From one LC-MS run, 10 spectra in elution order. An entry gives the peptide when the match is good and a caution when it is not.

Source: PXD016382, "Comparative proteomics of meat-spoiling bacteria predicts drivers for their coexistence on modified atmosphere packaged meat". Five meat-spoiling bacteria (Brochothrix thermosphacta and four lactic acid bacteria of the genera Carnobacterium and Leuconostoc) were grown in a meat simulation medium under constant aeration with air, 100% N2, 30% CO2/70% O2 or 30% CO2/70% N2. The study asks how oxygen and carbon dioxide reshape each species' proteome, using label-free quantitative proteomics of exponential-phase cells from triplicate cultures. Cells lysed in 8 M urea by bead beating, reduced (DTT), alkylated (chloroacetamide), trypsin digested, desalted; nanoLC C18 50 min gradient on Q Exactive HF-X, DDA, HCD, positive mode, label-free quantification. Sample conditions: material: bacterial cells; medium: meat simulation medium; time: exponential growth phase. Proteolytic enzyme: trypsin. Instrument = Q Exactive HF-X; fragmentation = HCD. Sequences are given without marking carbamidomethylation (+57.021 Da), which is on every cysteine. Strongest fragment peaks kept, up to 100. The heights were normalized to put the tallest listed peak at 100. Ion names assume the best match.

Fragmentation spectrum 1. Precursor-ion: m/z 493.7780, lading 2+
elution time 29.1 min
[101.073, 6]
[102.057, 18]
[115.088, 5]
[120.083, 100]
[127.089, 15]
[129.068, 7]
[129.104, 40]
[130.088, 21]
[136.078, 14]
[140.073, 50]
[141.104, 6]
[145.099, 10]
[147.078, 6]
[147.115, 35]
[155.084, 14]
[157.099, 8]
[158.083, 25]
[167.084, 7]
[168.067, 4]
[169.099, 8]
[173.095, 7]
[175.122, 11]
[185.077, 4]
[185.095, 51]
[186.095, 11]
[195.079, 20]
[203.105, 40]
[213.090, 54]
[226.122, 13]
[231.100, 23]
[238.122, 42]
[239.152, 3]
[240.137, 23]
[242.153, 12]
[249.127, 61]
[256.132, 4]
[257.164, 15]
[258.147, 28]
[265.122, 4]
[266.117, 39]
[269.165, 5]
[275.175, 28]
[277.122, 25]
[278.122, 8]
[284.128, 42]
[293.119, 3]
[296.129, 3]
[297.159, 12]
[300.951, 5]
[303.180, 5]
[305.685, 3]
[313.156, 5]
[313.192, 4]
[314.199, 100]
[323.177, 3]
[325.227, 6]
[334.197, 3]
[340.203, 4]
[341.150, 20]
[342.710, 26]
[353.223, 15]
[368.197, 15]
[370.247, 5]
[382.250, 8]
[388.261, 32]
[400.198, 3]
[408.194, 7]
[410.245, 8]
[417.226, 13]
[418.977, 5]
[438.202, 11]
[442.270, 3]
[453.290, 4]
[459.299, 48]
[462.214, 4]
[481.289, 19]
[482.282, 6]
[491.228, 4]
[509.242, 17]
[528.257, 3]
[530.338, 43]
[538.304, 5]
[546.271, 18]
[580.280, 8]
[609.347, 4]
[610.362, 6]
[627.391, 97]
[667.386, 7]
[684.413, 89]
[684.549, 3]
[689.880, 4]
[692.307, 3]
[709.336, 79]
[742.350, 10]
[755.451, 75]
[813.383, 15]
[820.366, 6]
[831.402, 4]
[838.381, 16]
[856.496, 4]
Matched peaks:
314.199 y6++
627.391 y6
684.413 y7
755.451 y8
213.090 b2-H2O
459.299 y4
530.338 y5
284.128 b3-H2O
129.104 y1-H2O
203.105 a2
147.115 y1
388.261 y3
258.147 y2-NH3
275.175 y2
342.710 y7++
231.100 b2
240.137 PAA internal
130.088 y1-NH3
341.150 b4-H2O
102.057 a1
509.242 b6-H2O
127.089 GP-CO internal
257.164 y2-H2O
353.223 PAAL internal
155.084 GP internal
226.122 AGP internal
297.159 AGPA internal
242.153 LQ internal
438.202 b5-H2O
145.099 TA-CO internal
169.099 PA internal
580.280 b7-H2O
667.386 y7-NH3
129.068 AG internal
173.095 TA internal
610.362 y6-NH3
101.073 imm(Q)
141.104 PA-CO internal
313.192 ALQ internal
856.496 y9
442.270 y4-NH3
305.685 y6-NH3++
334.197 y7-NH3++
First choice: ETAGPAALQK at M+1
Estimated confidence: almost certain, 99%
Chemical formula: C42H72N12O15; Neutral mass: 985.541 Da (M+1 peak)

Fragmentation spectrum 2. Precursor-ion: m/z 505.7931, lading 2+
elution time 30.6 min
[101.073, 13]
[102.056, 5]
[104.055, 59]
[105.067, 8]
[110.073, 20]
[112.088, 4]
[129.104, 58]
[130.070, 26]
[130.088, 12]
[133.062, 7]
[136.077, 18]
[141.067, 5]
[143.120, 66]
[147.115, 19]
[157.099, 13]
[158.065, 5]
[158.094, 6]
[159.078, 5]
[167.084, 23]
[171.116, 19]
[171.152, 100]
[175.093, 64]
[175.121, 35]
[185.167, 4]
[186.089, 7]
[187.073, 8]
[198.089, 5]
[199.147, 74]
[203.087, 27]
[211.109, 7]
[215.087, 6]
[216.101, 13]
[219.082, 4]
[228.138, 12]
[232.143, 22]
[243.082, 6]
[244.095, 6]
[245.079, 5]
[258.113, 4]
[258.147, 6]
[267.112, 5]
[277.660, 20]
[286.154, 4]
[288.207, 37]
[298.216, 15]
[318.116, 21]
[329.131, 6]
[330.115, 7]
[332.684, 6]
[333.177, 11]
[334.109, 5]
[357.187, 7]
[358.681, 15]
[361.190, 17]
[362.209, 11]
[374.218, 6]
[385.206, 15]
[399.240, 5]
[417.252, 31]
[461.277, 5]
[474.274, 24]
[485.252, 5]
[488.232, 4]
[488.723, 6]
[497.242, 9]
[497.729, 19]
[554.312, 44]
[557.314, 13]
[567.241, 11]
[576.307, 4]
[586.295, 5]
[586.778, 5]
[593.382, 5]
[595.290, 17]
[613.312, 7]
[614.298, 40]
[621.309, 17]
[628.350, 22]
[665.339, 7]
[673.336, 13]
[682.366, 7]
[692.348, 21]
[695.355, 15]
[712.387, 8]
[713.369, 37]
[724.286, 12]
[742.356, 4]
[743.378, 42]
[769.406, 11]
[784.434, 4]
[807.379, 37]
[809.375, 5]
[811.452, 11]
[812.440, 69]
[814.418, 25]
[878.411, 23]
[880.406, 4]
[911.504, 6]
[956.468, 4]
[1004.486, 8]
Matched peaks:
171.152 a2
199.147 b2
812.440 y7
614.298 y5
713.369 y6
175.121 y1
298.216 b3
695.355 y6-H2O
101.073 imm(Q)
357.187 y6++
158.094 y1-NH3
374.218 y3
911.504 y8
485.252 y4-H2O
102.056 imm(E)
286.154 y2-NH3
112.088 imm(R-NH3)
First choice: VVVVQ(-nh3)EAQR
Estimated confidence: more likely than not, 70%
Neutral mass: 1009.572 Da

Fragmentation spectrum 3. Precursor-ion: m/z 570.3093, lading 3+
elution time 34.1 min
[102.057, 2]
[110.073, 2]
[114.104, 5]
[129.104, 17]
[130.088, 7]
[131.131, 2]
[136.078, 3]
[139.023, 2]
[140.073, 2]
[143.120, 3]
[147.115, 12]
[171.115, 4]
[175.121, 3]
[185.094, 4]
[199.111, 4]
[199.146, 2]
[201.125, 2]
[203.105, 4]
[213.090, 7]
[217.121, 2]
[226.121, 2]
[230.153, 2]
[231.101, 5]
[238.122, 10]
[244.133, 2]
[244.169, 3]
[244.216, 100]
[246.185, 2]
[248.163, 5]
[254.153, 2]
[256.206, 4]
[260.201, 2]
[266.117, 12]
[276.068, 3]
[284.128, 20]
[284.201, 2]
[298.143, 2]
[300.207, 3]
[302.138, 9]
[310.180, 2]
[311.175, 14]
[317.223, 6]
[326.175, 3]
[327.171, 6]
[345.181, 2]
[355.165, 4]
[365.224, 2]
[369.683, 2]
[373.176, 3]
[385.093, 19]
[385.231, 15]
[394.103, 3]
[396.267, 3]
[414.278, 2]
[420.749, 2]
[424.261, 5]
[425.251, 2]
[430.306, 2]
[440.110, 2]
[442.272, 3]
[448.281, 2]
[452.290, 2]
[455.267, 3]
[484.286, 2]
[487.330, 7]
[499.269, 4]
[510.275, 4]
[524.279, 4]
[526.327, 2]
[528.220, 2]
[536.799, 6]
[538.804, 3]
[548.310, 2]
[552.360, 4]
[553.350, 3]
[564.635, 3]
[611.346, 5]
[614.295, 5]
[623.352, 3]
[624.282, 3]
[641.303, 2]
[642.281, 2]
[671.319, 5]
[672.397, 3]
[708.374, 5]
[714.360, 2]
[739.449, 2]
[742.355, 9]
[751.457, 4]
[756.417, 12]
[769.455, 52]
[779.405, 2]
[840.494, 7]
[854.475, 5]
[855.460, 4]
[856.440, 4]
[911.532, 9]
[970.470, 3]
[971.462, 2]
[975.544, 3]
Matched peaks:
129.104 y1-H2O
147.115 y1
742.355 b7
130.088 y1-NH3
248.163 y2
611.346 y5
854.475 y7
614.295 b5
671.319 b6
499.269 b4
970.470 b9
136.078 imm(Y)
564.635 precursor-NH3+++
739.449 y6
484.286 y8++
548.310 y10++
230.153 y2-H2O
448.281 y4
714.360 a7
First choice: VRQDN(deam)GALDKYSITK
Estimated confidence: highly likely, 90%
Chemical formula: C73H121N21O26; Precursor error: +15.7 ppm; Neutral mass: 1707.906 Da

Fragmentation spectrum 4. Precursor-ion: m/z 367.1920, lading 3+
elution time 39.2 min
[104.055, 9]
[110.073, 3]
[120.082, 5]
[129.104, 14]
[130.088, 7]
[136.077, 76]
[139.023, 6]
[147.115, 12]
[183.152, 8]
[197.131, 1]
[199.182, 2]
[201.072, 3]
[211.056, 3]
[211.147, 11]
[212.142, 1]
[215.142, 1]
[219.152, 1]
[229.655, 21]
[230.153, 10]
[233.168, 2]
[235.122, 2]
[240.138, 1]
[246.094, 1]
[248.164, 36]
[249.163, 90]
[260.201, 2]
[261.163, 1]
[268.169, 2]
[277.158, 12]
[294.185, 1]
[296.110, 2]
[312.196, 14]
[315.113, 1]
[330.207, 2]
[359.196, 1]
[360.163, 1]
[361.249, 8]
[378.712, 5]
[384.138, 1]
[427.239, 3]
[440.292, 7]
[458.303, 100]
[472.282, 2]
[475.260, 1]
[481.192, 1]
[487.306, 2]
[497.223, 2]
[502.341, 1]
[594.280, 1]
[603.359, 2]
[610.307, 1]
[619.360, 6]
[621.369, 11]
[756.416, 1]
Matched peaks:
129.104 y1-H2O
147.115 y1
104.055 imm(M)
130.088 y1-NH3
619.360 y5
378.712 y6++
427.239 y7++
110.073 imm(H)
260.201 y2
756.416 y6
475.260 y8-H2O++
246.094 b2
First choice: MNPHMDLIK at M+1
Estimated confidence: highly likely, 85%
Chemical formula: C47H79N13O13S2; Neutral mass: 1098.554 Da (M+1 peak)

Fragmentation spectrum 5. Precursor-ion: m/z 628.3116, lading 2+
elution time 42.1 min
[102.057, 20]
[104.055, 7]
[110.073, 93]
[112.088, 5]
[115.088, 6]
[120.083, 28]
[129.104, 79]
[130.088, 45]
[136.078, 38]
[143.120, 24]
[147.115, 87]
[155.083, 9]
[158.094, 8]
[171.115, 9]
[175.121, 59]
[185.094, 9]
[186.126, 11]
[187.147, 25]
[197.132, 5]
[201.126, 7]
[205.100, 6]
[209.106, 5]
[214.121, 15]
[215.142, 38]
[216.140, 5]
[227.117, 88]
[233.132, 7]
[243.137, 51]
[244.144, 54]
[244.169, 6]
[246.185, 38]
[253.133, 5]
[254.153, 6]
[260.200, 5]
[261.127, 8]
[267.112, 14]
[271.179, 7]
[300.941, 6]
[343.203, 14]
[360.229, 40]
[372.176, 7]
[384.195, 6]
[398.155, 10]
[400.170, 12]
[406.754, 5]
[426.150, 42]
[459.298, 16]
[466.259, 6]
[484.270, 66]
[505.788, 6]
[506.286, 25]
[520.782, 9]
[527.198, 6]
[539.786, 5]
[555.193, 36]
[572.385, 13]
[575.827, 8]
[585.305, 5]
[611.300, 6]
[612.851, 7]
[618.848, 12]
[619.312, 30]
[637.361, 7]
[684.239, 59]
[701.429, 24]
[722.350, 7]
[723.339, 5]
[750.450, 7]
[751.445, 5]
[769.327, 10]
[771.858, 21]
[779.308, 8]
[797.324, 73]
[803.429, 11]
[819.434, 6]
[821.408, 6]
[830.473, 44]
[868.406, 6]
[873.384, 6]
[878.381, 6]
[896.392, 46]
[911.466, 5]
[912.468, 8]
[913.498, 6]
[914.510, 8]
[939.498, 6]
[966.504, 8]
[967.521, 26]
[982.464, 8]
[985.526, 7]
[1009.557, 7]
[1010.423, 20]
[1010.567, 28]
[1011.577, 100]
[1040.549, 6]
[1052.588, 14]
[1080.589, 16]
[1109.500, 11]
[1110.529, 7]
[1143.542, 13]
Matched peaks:
110.073 imm(H)
147.115 y1
129.104 y1-H2O
797.324 b6
484.270 y8++
684.239 b5
243.137 EL internal
896.392 b7
130.088 y1-NH3
830.473 y7
426.150 b3
360.229 y3
215.142 EL-CO internal
246.185 y2
555.193 b4
619.312 precursor-H2O++
701.429 y6
102.057 imm(E)
459.298 y4
214.121 VN internal
343.203 y3-NH3
267.112 EH internal
572.385 y5
186.126 VN-CO internal
1109.500 b9
769.327 a6
398.155 a3
779.308 b6-H2O
104.055 imm(M)
878.381 b7-H2O
527.198 a4
539.786 y9-H2O++
First choice: (fo)-MEHEELVNVK
Estimated confidence: highly likely, 90%
Chemical formula: C53H86N14O19S; Precursor error: +13.7 ppm; Neutral mass: 1254.609 Da

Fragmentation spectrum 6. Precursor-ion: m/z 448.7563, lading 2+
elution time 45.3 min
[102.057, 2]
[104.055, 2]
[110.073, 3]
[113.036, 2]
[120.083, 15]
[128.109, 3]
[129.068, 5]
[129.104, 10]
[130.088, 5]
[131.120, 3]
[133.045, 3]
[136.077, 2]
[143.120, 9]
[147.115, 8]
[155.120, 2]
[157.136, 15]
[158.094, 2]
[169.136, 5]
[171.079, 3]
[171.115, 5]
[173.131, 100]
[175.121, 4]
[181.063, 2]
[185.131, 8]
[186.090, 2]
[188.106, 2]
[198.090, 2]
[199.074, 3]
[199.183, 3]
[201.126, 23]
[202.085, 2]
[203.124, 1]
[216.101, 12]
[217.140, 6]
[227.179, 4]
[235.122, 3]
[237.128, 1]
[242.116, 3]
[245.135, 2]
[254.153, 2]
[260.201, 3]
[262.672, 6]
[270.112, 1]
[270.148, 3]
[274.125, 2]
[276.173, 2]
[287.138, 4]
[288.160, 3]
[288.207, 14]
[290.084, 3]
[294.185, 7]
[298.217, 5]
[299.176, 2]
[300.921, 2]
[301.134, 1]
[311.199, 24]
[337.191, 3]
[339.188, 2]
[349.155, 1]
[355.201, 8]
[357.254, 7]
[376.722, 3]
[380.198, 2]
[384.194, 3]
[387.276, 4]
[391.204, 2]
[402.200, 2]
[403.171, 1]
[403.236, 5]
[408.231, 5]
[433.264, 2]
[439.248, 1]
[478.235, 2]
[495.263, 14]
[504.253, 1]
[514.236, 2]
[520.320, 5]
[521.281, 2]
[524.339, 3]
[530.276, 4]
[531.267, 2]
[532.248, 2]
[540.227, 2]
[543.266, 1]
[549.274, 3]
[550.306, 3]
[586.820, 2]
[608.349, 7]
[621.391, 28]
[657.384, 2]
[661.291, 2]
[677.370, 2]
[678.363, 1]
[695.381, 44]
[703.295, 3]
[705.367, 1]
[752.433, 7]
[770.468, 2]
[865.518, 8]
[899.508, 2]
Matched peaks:
173.131 a2
695.381 y6
201.126 b2
120.083 imm(F)
495.263 y4
129.104 y1-H2O
147.115 y1
294.185 y2
608.349 y5
130.088 y1-NH3
408.231 y3
288.160 b3
270.148 b3-H2O
202.085 SN internal
478.235 y4-NH3
402.200 SLSN internal
339.188 y6-H2O++
677.370 y6-H2O
391.204 y3-NH3
276.173 y2-H2O
439.248 precursor-H2O++
349.155 SNF internal
First choice: SLSLSNFK at M+1
Estimated confidence: almost certain, 99%
Chemical formula: C40H66N10O13; Neutral mass: 895.498 Da (M+1 peak)

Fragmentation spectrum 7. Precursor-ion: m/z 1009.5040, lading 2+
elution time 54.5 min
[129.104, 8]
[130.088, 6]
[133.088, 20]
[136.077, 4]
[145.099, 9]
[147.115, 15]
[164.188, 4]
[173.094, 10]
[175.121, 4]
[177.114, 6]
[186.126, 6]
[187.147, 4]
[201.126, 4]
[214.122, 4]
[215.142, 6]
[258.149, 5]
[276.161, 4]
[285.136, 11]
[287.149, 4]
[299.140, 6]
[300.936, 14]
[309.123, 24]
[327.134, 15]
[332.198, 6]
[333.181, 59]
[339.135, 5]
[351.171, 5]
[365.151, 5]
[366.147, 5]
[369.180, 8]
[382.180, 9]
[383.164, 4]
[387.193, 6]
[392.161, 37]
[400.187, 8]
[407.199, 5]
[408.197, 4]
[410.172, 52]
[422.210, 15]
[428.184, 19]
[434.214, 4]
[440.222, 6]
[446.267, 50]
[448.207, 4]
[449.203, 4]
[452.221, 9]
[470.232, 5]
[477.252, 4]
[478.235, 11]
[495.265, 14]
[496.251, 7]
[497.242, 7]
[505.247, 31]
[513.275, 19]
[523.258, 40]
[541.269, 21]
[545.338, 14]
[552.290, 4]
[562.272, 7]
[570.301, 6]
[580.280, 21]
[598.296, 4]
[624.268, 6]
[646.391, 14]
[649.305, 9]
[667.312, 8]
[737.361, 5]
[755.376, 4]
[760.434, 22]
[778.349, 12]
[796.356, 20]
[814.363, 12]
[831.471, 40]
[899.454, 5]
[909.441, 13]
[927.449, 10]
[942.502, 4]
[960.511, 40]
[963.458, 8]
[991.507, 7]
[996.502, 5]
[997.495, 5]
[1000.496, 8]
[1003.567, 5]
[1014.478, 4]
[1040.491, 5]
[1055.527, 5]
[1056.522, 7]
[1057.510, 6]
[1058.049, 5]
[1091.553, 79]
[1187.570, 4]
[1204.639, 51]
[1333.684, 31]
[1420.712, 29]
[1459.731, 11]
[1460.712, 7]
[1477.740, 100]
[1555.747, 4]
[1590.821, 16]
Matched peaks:
1477.740 y14
1091.553 y10
333.181 y3
410.172 b5-H2O
1204.639 y11
446.267 y4
523.258 b6-H2O
960.511 y9
831.471 y8
1333.684 y12
1420.712 y13
309.123 b4-H2O
760.434 y7
580.280 b7-H2O
541.269 b6
796.356 b9-H2O
513.275 a6
428.184 b5
1590.821 y15
147.115 y1
327.134 b4
545.338 y5
646.391 y6
909.441 b10-H2O
814.363 b9
1459.731 y14-H2O
927.449 b10
173.094 b2
145.099 a2
129.104 y1-H2O
369.180 N(-nh3)GTI internal
667.312 b8-H2O
1000.496 precursor-H2O++
400.187 a5
1460.712 y14-NH3
215.142 TI internal
130.088 y1-NH3
299.140 a4
387.193 IGSE internal
258.149 y2-H2O
899.454 a10
1040.491 b11-H2O
598.296 b7
276.161 y2
942.502 y9-H2O
201.126 TV internal
187.147 TI-CO internal
First choice: TAN(-nh3)GTIGSEIMEANTVIGEK
Estimated confidence: more likely than not, 75%
Neutral mass: 2016.993 Da

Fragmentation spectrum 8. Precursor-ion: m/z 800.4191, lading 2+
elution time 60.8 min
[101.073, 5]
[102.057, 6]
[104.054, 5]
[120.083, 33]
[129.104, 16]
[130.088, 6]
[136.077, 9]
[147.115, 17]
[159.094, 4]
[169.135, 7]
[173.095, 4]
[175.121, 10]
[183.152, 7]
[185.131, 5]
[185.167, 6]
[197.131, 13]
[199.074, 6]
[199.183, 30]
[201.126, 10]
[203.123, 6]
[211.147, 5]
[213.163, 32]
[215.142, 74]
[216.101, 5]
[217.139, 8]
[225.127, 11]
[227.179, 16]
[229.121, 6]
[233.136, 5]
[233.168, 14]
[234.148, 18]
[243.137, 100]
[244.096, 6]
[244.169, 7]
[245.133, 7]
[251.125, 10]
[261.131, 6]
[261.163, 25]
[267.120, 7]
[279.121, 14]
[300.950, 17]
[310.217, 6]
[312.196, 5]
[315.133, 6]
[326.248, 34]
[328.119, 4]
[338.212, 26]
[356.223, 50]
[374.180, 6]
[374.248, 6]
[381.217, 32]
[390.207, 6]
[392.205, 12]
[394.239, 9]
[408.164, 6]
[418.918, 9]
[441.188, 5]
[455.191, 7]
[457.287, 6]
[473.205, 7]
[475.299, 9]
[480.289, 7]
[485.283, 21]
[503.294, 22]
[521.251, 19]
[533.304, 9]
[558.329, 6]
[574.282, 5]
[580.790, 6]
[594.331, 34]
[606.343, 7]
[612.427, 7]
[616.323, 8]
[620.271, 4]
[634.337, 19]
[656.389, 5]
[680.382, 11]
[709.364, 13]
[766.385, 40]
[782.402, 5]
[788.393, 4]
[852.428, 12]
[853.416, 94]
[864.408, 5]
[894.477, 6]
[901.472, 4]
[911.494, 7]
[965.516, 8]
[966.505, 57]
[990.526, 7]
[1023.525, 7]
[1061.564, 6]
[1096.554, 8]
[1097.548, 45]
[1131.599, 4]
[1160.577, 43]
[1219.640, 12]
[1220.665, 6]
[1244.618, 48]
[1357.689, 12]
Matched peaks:
243.137 b2
853.416 y8
215.142 a2
966.505 y9
356.223 b3
1244.618 y11
1097.548 y10
766.385 y7
594.331 y5
120.083 imm(F)
381.217 y3
199.183 II-CO internal
338.212 b3-H2O
261.163 IF internal
503.294 b4
485.283 b4-H2O
634.337 b5
234.148 y2
147.115 y1
129.104 y1-H2O
227.179 II internal
279.121 FM internal
233.168 IF-CO internal
709.364 y6
392.205 IFM internal
1357.689 y12
225.127 b2-H2O
251.125 FM-CO internal
201.126 IS internal
475.299 a4
217.139 MI-CO internal
616.323 b5-H2O
606.343 a5
480.289 y4
245.133 MI internal
102.057 a1
130.088 y1-NH3
374.248 IIF internal
104.054 imm(M)
First choice: EIIFMISGN(deam)NVFSK
Estimated confidence: highly likely, 95%
Competing matches: EIIFMISGNN(deam)VFSK (less likely, 5%)
Chemical formula: C73H114N16O22S; Precursor error: +13.9 ppm; Neutral mass: 1598.824 Da

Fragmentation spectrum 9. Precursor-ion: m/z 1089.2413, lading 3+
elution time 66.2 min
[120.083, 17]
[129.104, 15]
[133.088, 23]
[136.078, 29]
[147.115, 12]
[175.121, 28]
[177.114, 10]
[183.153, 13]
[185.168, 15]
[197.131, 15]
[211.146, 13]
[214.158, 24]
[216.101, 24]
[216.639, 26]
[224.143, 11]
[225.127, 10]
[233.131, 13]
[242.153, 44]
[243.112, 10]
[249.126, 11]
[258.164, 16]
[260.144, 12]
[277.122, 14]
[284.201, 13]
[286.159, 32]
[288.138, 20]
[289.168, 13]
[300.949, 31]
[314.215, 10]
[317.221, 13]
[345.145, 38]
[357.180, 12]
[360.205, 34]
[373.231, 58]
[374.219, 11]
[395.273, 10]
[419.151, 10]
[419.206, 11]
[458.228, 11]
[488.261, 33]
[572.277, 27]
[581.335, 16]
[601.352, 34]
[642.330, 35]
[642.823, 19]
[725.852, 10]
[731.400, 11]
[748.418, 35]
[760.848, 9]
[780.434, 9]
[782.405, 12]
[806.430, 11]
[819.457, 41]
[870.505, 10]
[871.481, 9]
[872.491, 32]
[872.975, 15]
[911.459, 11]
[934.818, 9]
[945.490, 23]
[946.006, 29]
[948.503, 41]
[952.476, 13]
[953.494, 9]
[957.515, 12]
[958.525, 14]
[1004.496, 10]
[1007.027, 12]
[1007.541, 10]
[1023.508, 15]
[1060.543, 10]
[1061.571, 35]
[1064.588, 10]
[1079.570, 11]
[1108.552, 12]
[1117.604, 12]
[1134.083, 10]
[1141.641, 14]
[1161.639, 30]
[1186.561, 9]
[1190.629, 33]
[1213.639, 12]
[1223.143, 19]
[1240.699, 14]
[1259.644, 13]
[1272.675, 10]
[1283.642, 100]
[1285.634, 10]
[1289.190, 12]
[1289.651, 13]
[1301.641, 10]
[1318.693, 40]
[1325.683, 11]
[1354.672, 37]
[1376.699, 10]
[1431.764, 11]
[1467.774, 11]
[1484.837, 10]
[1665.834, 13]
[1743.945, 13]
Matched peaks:
948.503 y8
819.457 y7
1318.693 y11
345.145 b3
748.418 y6
1061.571 y9
360.205 y3
601.352 y5
1190.629 y10
488.261 y4
136.078 imm(Y)
175.121 y1
572.277 b5
216.101 b2
945.490 b8
120.083 imm(F)
1289.651 y21-H2O++
289.168 y2
357.180 ELN internal
782.405 b7
1108.552 b9
1431.764 y12
458.228 b4
731.400 y6-NH3
1301.641 y11-NH3
780.434 y13++
First choice: SQELNPIYYQQNLNQLQEIEAFLQANR at M+1
Estimated confidence: about even, 50%
Competing matches: SQELNPIYYQQN(deam)LNQLQEIEAFLQANR (less likely, 15%); SQELNPIYYQQNLN(deam)QLQEIEAFLQANR (less likely, 15%)
Neutral mass: 3264.702 Da (M+1 peak)

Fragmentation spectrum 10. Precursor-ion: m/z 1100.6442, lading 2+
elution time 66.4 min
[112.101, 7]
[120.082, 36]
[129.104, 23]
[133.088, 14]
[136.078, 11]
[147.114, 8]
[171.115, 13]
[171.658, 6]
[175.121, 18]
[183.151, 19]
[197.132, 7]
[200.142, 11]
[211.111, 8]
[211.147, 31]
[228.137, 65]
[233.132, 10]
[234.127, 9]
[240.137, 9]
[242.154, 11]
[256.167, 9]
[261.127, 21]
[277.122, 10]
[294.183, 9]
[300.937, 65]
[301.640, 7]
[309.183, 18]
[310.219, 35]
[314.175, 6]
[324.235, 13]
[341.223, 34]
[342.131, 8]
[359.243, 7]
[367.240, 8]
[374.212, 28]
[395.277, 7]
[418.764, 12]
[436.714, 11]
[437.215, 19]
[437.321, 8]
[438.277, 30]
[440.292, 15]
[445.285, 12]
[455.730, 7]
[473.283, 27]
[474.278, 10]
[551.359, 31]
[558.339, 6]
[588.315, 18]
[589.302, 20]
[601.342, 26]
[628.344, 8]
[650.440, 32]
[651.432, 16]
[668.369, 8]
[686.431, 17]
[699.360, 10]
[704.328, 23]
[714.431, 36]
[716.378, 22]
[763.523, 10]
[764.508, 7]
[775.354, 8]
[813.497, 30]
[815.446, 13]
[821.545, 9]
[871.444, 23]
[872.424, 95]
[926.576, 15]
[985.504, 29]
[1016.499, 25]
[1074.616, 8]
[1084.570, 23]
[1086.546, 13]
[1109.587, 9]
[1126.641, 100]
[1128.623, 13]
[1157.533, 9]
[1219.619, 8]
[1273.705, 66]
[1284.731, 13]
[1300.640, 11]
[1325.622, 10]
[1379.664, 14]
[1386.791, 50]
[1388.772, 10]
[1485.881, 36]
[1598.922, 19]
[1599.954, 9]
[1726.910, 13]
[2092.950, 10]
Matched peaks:
1126.641 y11
1273.705 y12
1386.791 y13
714.431 b6
120.082 imm(F)
310.219 PIV internal
341.223 IVQ internal
551.359 PIVQL internal
813.497 b7
438.277 PIVQ internal
374.212 b3
473.283 b4
601.342 b5
129.104 y1-H2O
716.378 y7
261.127 b2
588.315 y6
686.431 a6
926.576 b8
440.292 VQLV internal
815.446 y8
445.285 a4
136.078 imm(Y)
200.142 y2-H2O
233.132 a2
147.114 y1
First choice: YPIVQLVIFPTLVQGNQAAK at M+1
Estimated confidence: almost certain, 99%
Chemical formula: C104H167N25O27; Neutral mass: 2199.274 Da (M+1 peak)